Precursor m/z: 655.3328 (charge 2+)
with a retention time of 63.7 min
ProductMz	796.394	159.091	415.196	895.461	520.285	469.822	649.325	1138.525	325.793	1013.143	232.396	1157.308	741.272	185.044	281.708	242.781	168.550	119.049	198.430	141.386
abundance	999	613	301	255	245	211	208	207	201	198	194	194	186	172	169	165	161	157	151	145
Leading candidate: LDWVFETFPR
ID confidence: 90%
Calculated mass: 1308.6503 Da
Measured neutral mass: 1308.651 Da
Residues whose order the peaks leave open: L1-W3, T7-R10
Fragment annotation: [(159.091, "imm(W)"), (415.196, "b3"), (520.285, "y4"), (649.325, "y5"), (796.394, "y6"), (895.461, "y7")]

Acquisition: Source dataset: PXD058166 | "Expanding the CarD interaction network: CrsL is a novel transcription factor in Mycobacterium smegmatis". Sample species: Mycolicibacterium smegmatis. Protease used: trypsin. Note that the data were acquired on Orbitrap Fusion Lumos with HCD fragmentation.